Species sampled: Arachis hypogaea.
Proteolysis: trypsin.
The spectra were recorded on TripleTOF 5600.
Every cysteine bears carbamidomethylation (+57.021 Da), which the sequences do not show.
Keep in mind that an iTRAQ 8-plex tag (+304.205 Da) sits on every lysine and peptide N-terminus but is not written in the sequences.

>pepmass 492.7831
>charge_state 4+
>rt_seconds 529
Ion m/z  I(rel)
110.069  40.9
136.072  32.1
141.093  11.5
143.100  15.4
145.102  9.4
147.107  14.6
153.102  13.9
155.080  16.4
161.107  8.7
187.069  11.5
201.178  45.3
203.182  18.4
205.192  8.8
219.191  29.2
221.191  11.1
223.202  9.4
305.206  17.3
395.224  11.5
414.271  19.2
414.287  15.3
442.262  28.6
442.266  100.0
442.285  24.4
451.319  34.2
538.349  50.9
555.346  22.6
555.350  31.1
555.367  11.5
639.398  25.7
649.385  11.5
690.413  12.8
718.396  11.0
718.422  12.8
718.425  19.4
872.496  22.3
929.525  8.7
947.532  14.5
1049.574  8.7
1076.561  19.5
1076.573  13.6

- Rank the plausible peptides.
  HLYATGEVGPTSK, near certain

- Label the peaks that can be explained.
  - 442.266: b1
- 538.349: y2
- 110.069: imm H
- 451.319: y1
- 555.350: b2
- 639.398: y3
- 872.496: b5-H2O
- 414.271: a1
- 155.080: GP internal
- 947.532: b6
- 1076.573: b7
- 718.422: b3
- 690.413: a3
- 395.224: b4²⁺
- 929.525: b6-H2O